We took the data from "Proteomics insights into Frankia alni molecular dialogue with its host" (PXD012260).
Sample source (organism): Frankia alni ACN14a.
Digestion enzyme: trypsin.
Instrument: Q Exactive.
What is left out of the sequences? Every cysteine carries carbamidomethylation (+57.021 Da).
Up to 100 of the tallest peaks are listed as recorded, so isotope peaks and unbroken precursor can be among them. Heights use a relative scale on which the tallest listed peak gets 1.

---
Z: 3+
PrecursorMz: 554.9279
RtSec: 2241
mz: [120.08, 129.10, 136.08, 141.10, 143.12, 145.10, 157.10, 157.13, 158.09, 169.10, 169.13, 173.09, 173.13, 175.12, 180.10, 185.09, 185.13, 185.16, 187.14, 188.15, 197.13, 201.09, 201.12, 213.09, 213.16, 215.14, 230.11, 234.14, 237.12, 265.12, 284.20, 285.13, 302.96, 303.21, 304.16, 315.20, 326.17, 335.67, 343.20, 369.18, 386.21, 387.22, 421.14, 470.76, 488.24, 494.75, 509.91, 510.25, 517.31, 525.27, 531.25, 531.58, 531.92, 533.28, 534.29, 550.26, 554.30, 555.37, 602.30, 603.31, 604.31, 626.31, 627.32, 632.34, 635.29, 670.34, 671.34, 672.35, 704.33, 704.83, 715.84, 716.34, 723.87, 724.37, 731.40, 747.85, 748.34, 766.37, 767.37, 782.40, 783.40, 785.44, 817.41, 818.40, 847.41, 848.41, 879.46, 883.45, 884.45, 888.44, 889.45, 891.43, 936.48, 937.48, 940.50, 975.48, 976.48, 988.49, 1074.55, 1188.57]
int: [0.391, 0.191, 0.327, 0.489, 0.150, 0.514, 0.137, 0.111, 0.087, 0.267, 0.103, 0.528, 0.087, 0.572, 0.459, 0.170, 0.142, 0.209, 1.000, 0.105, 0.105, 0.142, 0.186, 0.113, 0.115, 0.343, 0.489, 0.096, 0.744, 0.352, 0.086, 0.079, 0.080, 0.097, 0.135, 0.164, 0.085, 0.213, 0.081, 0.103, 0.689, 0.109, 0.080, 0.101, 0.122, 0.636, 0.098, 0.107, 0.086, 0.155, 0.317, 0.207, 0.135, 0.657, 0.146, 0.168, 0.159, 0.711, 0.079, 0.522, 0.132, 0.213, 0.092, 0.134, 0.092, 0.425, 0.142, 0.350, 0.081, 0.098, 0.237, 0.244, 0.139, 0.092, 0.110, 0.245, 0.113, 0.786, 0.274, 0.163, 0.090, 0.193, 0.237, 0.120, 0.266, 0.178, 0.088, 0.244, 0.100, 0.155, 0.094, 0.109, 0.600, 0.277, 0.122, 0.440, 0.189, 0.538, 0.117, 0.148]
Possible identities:
1) APSGM(ox)EVSAFHFPNR: 99%
Chemical formula: C73H107N21O22S | Matched intensity: 32% | Backbone bonds with an ion: 12 of 14 | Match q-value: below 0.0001 | Protein: Uncharacterized protein (FRAAL1216, Q0RRE2) | Organism: Frankia alni | Neutral mass: 1661.762 Da | Residues whose order the peaks leave open: G4-M5, P13-N14
Annotated peaks:
120.08  Imm-F
141.10  a(2)
158.09  y(1)-NH3
169.10  b(2)
175.12  y(1)
335.67  y(5) 2+
369.18  y(3)-NH3
386.21  y(3)
387.22  y(3) 13C
421.14  int(SGM(ox)E)
488.24  y(8) 2+
531.25  y(14) 3+
531.58  y(14) 3+ 13C
531.92  y(14) 3+ 13C2
533.28  y(4)
534.29  y(4) 13C
602.30  y(10) 2+
670.34  y(5)
671.34  y(5) 13C
704.33  y(12) 2+
704.83  y(12) 2+ 13C
715.84  y(13)-CH4SO 2+
716.34  y(13)-CH4SO 2+ 13C
747.85  y(13) 2+
748.34  y(13) 2+ 13C
817.41  y(6)
888.44  y(7)
889.45  y(7) 13C
975.48  y(8)
976.48  y(8) 13C
1074.55  y(9)
Looks chimeric with: TYVIAEPCVDVKDR [z=3] - b(2) 265.12, y(4) 517.31, y(5) 632.34, y(7) 891.43, y(8) 988.49, y(10) 1188.57